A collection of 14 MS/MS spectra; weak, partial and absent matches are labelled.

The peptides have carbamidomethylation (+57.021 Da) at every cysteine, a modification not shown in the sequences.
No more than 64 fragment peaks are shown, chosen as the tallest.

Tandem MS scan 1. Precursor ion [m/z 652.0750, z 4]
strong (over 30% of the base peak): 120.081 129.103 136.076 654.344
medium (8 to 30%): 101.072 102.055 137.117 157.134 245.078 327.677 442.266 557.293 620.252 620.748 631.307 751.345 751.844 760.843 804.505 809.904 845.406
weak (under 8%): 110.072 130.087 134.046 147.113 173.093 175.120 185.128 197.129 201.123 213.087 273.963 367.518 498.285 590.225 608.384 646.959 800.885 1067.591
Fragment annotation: y(1) (185.128) | y(4) (442.266) | y(5) (557.293) | y(6) (654.344) | y(6)^2 (327.677) | b(14)^2 (809.904) | b(15)^2 (845.406) | b(13)-H2O^2 (751.345) | b(13)-NH3^2 (751.844) | b(14)-H2O^2 (800.885) | int(VP) (197.129) | int(TV) (201.123) | int(PD) (213.087) | Q immonium (101.072) | H immonium (110.072) | Y immonium (136.076)
Hits:
1. K[+8.0142]THIQDNHDGTYTVAYVPDVTGR[+10.0083]	fairly confident, 90%
Formula: C100[13C]12H171N27[15N]6O38 | Bonds covered: 6 of 22 | Order not fixed by the main ion series: K1-V14, Y16-V17, V20-G22

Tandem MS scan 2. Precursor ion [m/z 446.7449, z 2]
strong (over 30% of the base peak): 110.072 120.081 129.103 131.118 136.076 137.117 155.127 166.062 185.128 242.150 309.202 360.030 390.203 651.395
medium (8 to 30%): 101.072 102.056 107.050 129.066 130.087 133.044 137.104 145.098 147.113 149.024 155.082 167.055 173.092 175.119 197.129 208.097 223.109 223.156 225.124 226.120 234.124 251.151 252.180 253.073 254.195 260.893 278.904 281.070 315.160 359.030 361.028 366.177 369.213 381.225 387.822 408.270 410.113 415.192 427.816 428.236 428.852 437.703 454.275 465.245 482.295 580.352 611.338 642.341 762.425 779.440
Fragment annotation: y(1) (155.127) | y(2) (315.160) | y(3) (428.236) | y(5) (642.341) | y(6)^2 (390.203) | b(2) (251.151) | b(3) (366.177) | b(4) (465.245) | y(1)-H2O (137.117) | a(2) (223.156) | H immonium (110.072) | C(cam) immonium (133.044)
Hits:
1. IHDVLCK[+8.0142]	confident, 99%
Formula: C32[13C]6H65N9[15N]2O11S | Bonds covered: 6 of 6 | Order not fixed by the main ion series: none

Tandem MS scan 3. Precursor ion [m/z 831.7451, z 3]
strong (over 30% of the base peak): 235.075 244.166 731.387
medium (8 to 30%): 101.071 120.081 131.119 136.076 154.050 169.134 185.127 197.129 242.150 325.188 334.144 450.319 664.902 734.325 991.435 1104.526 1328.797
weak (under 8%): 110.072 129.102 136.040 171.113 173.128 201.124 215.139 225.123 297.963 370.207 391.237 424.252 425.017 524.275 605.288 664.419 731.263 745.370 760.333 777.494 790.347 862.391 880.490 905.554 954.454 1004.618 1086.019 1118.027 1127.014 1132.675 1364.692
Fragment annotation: y(1) (185.127) | y(4) (605.288) | y(5) (734.325) | y(6) (862.391) | y(7) (991.435) | y(8) (1104.526) | y(10) (1364.692) | b(2) (242.150) | b(3) (370.207) | y(17)-NH3^2 (1118.027) | b(2)-NH3 (225.123) | Q immonium (101.071) | H immonium (110.072) | F immonium (120.081) | Y immonium (136.076)
Hits:
1. LQQLFNHTM[+15.9949]FILEQEEYQR[+10.0083]	confident, 99%
Formula: C105[13C]6H167N25[15N]4O34S | Bonds covered: 9 of 18 | Order not fixed by the main ion series: L1-Q2, L4-M9, F10-I11, E16-Q18

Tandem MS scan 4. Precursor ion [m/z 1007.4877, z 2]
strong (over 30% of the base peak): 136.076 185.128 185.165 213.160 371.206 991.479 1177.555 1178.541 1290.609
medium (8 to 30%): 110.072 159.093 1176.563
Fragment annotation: y(1) (185.128) | y(2) (371.206) | y(7) (991.479) | y(9) (1177.555) | b(2) (213.160) | a(2) (185.165) | Y immonium (136.076) | W immonium (159.093)
Hits:
1. VLYSNM[+15.9949]LGEENTYLWR[+10.0083]	fairly confident, 90%
Formula: C84[13C]6H134N18[15N]4O28S | Bonds covered: 5 of 15 | Order not fixed by the main ion series: V1-L2, Y3-L7, G8-E9, E10-L14

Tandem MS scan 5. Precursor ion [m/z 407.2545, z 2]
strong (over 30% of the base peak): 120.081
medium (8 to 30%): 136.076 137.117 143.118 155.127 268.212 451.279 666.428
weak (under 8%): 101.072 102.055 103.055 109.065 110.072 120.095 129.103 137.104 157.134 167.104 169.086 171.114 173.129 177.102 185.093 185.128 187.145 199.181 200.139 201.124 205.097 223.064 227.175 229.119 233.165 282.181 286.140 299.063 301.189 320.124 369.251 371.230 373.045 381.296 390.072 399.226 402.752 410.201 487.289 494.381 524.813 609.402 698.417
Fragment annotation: y(1) (155.127) | y(2) (268.212) | y(3) (381.296) | y(4) (494.381) | y(5) (609.402) | y(6) (666.428) | b(2) (205.097) | b(3) (320.124) | y(1)-H2O (137.117) | a(2) (177.102) | int(LI-CO) (199.181) | int(DL-CO) (201.124) | int(LI) (227.175) | int(DL) (229.119) | int(GDL) (286.140) | int(GDLI) (399.226) | F immonium (120.081)
Hits:
1. FGDLILK[+8.0142]	confident, 99%
Formula: C33[13C]6H64N6[15N]2O10 | Bonds covered: 6 of 6 | Order not fixed by the main ion series: none

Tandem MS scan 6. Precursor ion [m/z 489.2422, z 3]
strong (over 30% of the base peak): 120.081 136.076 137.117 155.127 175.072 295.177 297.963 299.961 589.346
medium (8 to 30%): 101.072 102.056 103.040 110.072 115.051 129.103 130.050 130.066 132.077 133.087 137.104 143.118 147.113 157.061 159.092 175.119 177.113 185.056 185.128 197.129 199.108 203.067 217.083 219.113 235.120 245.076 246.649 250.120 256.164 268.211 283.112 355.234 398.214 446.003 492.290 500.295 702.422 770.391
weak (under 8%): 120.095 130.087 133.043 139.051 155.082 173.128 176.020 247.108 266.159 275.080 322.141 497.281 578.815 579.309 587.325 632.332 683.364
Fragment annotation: y(1) (155.127) | y(3) (398.214) | y(4) (497.281) | y(5) (683.364) | y(6) (770.391) | y(10)^2 (632.332) | b(2) (203.067) | y(1)-H2O (137.117) | y(2)-H2O (266.159) | b(2)-H2O (185.056) | a(2) (175.072) | E immonium (102.056) | W immonium (159.092)
Hits:
1. DSDELK[+8.0142]SWVNEK[+8.0142]	leaning, 75%

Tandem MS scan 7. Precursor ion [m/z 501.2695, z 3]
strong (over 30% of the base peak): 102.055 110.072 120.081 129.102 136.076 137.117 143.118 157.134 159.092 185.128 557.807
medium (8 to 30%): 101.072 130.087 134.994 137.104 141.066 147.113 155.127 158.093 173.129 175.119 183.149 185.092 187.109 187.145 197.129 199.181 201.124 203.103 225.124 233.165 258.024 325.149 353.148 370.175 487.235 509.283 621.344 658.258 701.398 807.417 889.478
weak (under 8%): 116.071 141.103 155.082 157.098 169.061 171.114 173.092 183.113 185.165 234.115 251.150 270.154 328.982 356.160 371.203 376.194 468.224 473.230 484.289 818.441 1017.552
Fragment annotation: y(1) (155.127) | y(2) (270.154) | y(3) (371.203) | y(4) (484.289) | y(5) (621.344) | y(6) (807.417) | y(8) (1017.552) | y(8)^2 (509.283) | y(9)^2 (557.807) | y(1)-H2O (137.117) | b(2)-NH3 (169.061) | b(4)-H2O (370.175) | a(1) (101.072) | a(2) (158.093) | H immonium (110.072) | W immonium (159.092)
Hits:
1. QGTTPPIWHLTDK[+8.0142]	confident, 99%
Formula: C62[13C]6H104N16[15N]2O20 | Bonds covered: 8 of 12 | Order not fixed by the main ion series: Q1-T4, P6-I7

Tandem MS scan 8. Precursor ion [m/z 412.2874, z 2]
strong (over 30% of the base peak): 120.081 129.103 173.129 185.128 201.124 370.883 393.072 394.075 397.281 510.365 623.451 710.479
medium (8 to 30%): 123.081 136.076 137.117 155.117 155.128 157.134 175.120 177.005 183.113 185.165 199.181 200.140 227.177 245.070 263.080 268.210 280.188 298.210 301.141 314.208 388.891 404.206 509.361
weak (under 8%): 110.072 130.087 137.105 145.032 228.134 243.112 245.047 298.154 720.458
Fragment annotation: y(1) (185.128) | y(2) (298.210) | y(3) (397.281) | y(4) (510.365) | y(5) (623.451) | y(6) (710.479) | b(2) (201.124) | b(3) (314.208) | b(2)-H2O (183.113) | a(2) (173.129) | int(LL-CO) (199.181) | int(LL) (227.177)
Hits:
1. LSLLVLR[+10.0083]	confident, 99%
Formula: C32[13C]6H72N6[15N]4O9 | Bonds covered: 6 of 6 | Order not fixed by the main ion series: none

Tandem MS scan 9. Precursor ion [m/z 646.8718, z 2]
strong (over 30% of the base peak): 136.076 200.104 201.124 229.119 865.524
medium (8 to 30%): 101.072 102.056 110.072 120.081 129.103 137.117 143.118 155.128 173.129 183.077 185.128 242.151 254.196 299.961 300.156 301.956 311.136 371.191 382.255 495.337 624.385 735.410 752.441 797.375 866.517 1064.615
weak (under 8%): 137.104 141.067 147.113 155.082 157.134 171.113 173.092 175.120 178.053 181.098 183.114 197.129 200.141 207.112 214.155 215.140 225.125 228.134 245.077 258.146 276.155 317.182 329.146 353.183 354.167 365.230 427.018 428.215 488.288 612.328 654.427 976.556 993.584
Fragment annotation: y(1) (155.128) | y(2) (254.196) | y(3) (382.255) | y(4) (495.337) | y(5) (624.385) | y(6) (752.441) | y(7) (865.524) | y(8) (993.584) | y(9) (1064.615) | b(2) (229.119) | b(3) (300.156) | b(4) (428.215) | y(1)-H2O (137.117) | y(3)-NH3 (365.230) | y(6)-NH3 (735.410) | y(8)-NH3 (976.556) | y(8)-H2O^2 (488.288) | a(2) (201.124) | int(AQ) (200.104) | int(QV-CO) (200.141) | int(QL-CO) (214.155) | int(QV) (228.134) | int(QL) (242.151) | int(EAQ-H2O) (311.136) | int(EAQ) (329.146) | int(LQE-H2O) (353.183) | int(LQE) (371.191) | Q immonium (101.072) | E immonium (102.056)
Hits:
1. VEAQLQELQVK[+8.0142]	confident, 99%
Formula: C50[13C]6H97N13[15N]2O19 | Bonds covered: 9 of 10 | Order not fixed by the main ion series: V1-E2

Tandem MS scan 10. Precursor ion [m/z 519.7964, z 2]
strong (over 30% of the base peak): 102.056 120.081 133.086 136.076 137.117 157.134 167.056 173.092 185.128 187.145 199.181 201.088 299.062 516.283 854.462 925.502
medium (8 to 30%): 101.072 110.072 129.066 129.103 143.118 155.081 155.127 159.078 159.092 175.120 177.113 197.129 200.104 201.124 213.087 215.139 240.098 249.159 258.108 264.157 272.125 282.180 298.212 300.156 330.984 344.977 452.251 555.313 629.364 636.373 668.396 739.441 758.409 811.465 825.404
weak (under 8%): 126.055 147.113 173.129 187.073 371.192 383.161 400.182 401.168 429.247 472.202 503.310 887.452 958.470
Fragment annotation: y(2) (298.212) | y(4) (555.313) | y(5) (668.396) | y(6) (739.441) | y(8) (925.502) | b(2) (185.128) | b(3) (300.156) | b(4) (371.192) | b(8) (854.462) | a(2) (157.134) | int(ADA) (258.108) | Q immonium (101.072) | E immonium (102.056)
Hits:
1. LADALQELR[+10.0083]	confident, 99%
Formula: C38[13C]6H77N9[15N]4O15 | Bonds covered: 7 of 8 | Order not fixed by the main ion series: Q6-E7

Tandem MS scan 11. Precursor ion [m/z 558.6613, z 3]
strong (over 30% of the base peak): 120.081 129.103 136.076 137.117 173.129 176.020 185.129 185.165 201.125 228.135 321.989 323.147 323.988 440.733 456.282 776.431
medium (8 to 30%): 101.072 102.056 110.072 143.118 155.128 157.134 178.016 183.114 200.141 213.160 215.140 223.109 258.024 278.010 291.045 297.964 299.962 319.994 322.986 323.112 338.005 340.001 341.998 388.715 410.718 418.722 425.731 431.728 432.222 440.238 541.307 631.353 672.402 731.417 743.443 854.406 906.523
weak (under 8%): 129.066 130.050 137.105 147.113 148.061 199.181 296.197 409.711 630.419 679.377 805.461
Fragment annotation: y(1) (185.129) | y(4) (541.307) | y(6) (805.461) | y(7) (906.523) | y(10)^2 (631.353) | y(12)^2 (731.417) | b(2) (213.160) | b(3)-H2O (296.197) | a(2) (185.165) | Q immonium (101.072) | E immonium (102.056)
Hits:
1. VLTVINQTQK[+8.0142]ENLR[+10.0083]	leaning, 65%

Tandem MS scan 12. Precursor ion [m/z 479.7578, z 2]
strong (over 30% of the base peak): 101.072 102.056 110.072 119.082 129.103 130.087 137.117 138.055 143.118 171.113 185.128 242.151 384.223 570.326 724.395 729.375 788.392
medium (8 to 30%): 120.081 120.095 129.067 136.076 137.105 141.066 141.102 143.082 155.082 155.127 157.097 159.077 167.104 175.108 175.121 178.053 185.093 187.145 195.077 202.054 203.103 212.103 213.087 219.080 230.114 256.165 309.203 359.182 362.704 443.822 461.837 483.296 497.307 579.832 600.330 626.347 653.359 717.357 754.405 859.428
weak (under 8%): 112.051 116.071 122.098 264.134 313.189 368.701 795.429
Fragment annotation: y(1) (185.128) | y(2) (313.189) | y(3) (384.223) | y(4) (483.296) | y(5) (570.326) | y(6) (717.357) | y(6)^2 (359.182) | y(7) (788.392) | y(8) (859.428) | b(2) (171.113) | b(3) (242.151) | y(6)-CH4SO (653.359) | y(7)-CH4SO (724.395) | a(2) (143.118) | Q immonium (101.072)
Hits:
1. VAAM[+15.9949]SVAQR[+10.0083]	confident, 99%
Formula: C32[13C]6H69N9[15N]4O13S | Bonds covered: 8 of 8 | Order not fixed by the main ion series: none

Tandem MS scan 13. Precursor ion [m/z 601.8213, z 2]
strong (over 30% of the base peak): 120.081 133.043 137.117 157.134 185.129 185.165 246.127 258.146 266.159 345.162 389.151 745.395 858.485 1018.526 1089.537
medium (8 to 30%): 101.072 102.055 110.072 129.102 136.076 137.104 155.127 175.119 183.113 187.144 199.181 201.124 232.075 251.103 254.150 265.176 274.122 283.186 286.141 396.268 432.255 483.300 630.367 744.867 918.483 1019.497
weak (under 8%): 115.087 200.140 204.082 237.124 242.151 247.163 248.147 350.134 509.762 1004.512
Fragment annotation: y(1) (155.127) | y(2) (283.186) | y(3) (396.268) | y(4) (483.300) | y(5) (630.367) | y(6) (745.395) | y(7) (858.485) | y(8) (1018.526) | y(8)^2 (509.762) | y(9) (1089.537) | b(2) (185.129) | b(3) (345.162) | y(1)-H2O (137.117) | y(2)-H2O (265.176) | y(2)-NH3 (266.159) | a(2) (157.134) | int(SL-H2O) (183.113) | int(SL) (201.124) | int(AC-CO) (204.082) | int(AC) (232.075) | int(LQ) (242.151) | int(CL-CO) (246.127) | int(CL) (274.122) | int(DFS) (350.134) | int(CLD) (389.151) | Q immonium (101.072) | F immonium (120.081) | C(cam) immonium (133.043)
Hits:
1. IACLDFSLQK[+8.0142]	confident, 99%
Formula: C47[13C]6H87N11[15N]2O16S | Bonds covered: 9 of 9 | Order not fixed by the main ion series: none

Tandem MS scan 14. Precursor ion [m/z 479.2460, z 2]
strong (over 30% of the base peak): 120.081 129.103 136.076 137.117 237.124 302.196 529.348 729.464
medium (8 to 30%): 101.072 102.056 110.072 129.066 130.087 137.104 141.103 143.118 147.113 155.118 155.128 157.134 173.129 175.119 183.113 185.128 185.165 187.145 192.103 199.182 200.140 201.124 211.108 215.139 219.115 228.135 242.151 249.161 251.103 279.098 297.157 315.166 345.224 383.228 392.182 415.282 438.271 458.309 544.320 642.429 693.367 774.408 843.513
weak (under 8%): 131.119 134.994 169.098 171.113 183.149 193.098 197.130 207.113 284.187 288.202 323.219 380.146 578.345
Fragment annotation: y(1) (155.128) | y(2) (302.196) | y(3) (415.282) | y(4) (578.345) | y(5) (693.367) | b(3) (380.146) | y(1)-H2O (137.117) | y(2)-H2O (284.187) | a(2) (237.124) | int(DYL) (392.182) | F immonium (120.081) | Y immonium (136.076)
Hits:
1. TYDYLFK[+8.0142]	fairly confident, 85%
Formula: C41[13C]6H64N6[15N]2O13 | Bonds covered: 5 of 6 | Order not fixed by the main ion series: T1-Y2

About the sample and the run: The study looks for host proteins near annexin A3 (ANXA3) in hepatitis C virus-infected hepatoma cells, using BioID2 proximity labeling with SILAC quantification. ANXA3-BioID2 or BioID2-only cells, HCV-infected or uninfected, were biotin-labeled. Conditions of this sample: organism: Homo sapiens; hepatitis C virus; strain: Huh7.5; material: cell lysate streptavidin pull-down; extract: biotinylated proteins, streptavidin enrichment, in-gel trypsin digest. Protein digestion was performed with trypsin. Instrument and fragmentation method: Q Exactive, HCD.